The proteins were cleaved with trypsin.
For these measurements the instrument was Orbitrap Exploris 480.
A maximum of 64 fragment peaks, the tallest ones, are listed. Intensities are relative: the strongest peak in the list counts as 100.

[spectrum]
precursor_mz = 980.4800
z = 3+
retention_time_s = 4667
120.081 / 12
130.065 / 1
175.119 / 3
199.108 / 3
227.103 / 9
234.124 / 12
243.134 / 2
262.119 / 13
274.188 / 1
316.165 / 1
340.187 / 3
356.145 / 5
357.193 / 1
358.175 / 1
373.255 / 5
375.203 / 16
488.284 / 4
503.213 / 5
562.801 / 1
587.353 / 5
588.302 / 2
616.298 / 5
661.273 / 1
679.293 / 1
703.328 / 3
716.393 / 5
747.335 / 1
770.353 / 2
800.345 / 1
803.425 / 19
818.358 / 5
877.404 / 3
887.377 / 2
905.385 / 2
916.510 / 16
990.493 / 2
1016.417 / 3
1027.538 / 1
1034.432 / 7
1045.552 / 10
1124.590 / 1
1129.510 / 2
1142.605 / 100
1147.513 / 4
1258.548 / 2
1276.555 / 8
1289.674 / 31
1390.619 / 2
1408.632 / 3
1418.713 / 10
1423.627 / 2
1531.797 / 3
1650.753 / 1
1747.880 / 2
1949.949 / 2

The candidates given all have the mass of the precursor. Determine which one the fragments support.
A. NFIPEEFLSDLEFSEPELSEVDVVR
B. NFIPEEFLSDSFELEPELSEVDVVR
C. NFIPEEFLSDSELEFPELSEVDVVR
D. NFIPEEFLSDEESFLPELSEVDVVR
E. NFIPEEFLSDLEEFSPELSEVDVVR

C, sequence NFIPEEFLSDSELEFPELSEVDVVR. Totals of matched b and y ions: 16 for A, 16 for B, 21 for C, 16 for D and 16 for E.

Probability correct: 0.99
What each peak is:
  120.081 immonium F
  175.119 y1
  199.108 int(PE-CO)
  227.103 int(PE)
  234.124 a2
  243.134 int(EL)
  262.119 b2
  274.188 y2
  340.187 int(IPE)
  356.145 int(PEE)
  357.193 b3-H2O
  358.175 b3-NH3
  373.255 y3
  375.203 b3
  488.284 y4
  503.213 int(PEEF)
  562.801 y10-H2O^2
  587.353 y5
  616.298 int(PEEFL)
  703.328 int(PEEFLS)
  716.393 y6
  803.425 y7
  877.404 b7
  916.510 y8
  990.493 b8
  1027.538 y9-H2O
  1045.552 y9
  1124.590 y10-H2O
  1142.605 y10
  1289.674 y11
  1390.619 b12-H2O
  1408.632 b12
  1418.713 y12
  1531.797 y13
  1650.753 b14
  1747.880 y15
  1949.949 y17